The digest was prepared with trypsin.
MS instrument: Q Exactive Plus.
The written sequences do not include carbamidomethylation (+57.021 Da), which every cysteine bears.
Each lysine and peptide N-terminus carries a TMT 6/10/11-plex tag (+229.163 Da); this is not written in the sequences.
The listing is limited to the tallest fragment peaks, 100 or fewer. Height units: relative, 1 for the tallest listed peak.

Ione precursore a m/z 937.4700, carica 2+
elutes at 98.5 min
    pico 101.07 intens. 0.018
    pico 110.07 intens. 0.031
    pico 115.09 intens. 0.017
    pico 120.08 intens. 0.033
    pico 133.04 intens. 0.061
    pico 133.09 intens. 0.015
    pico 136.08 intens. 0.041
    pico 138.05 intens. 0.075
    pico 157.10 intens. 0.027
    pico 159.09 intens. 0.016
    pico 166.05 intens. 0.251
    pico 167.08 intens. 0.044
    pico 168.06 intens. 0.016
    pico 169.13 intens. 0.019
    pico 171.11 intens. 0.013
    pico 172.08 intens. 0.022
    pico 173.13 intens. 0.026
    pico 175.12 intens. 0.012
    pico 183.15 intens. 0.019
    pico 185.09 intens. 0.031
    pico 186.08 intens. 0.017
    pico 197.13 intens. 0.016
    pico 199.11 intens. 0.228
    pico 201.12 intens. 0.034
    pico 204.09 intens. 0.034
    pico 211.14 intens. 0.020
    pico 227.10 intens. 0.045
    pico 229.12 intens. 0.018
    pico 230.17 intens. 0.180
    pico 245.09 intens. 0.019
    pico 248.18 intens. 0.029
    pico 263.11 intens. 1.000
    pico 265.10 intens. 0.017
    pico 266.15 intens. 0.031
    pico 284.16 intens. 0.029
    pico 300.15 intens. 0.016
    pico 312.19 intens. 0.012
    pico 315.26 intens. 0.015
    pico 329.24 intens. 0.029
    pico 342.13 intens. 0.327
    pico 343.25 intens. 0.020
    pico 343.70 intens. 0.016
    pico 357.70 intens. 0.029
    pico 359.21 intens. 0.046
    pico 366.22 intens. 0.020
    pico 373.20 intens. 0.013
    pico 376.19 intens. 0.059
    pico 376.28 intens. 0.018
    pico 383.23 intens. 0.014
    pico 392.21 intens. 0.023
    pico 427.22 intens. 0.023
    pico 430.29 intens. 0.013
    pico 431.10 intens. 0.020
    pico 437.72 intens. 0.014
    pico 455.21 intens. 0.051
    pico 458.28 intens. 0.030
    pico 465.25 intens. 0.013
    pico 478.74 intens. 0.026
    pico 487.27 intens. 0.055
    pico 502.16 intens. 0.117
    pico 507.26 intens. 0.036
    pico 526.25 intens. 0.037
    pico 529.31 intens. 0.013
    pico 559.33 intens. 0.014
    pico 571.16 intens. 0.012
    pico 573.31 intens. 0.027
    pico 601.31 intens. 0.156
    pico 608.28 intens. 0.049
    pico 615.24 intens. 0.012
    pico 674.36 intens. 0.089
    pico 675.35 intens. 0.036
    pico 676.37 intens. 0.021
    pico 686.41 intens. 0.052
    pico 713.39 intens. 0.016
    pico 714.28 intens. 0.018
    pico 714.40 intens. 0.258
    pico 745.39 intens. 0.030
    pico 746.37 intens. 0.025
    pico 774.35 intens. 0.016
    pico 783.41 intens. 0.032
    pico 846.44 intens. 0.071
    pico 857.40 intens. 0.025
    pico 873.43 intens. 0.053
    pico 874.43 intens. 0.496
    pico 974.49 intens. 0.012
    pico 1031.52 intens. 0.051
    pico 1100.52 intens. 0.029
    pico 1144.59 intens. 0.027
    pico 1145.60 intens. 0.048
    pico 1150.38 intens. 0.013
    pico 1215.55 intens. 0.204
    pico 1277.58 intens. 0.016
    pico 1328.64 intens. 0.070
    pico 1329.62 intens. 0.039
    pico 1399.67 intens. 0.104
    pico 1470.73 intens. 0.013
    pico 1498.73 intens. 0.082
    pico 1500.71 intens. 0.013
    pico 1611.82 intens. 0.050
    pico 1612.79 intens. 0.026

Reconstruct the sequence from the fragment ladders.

At charge 2+, a precursor m/z of 937.4700 gives a neutral mass of 1872.925 Da.

For the y series, read from the C-terminus and start from water plus a proton (19.018):
y1 166.05: +147.03 = M(+15.99)
y2 263.11: +97.06 = P
y3 376.19: +113.08 = L/I
From the last y ion to the intact peptide (MH+): 1497.74 = unidentified residues

Beginning at a proton (1.007), read the b ions from the N-terminus:
b1 359.21: +358.20 = E with the terminal +229.16
b2 487.27: +128.06 = Q
b3 601.31: +114.04 = N
b4 714.40: +113.09 = L/I
b5 874.43: +160.03 = C(+57.02)
b7 1100.52: +226.09 = a gap consistent with E + P
b8 1215.55: +115.03 = D
b9 1328.64: +113.09 = L/I
b10 1399.67: +71.03 = A
b11 1498.73: +99.06 = V
b12 1611.82: +113.09 = L/I
Step from the last b ion to MH+ less water: 244.10 = a gap consistent with F + P, or M(+15.99) + P

What the steps support is EQNLC{226.09}DLAVLPM[+15.9949]; they leave the rest open. L = Leu or Ile.

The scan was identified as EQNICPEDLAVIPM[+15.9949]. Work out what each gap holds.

226.09 = PE (calculated 226.095)
Total: 1872.916 Da calculated, 1872.925 Da from the precursor.

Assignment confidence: highly likely, 95%
Interpreted peaks: 101.07: immonium Q; 133.04: immonium C(cam); 166.05: y(1); 171.11: internal-AV; 183.15: internal-IP-CO; 199.11: y(2)-CH4SO; 201.12: internal-DL-CO; 211.14: internal-IP; 227.10: internal-PE; 229.12: internal-DL; 230.17: whole tag; 245.09: y(2)-H2O; 263.11: y(2); 300.15: internal-DLA; 312.19: y(3)-CH4SO; 342.13: internal-PED; 359.21: b(1); 376.19: y(3); 455.21: internal-PEDL; 487.27: b(2); 502.16: internal-CPED; 526.25: internal-PEDLA; 573.31: a(3); 601.31: b(3); 714.40: b(4); 846.44: a(5); 857.40: b(5)-NH3; 874.43: b(5); 1100.52: b(7); 1215.55: b(8); 1328.64: b(9); 1399.67: b(10); 1498.73: b(11); 1611.82: b(12)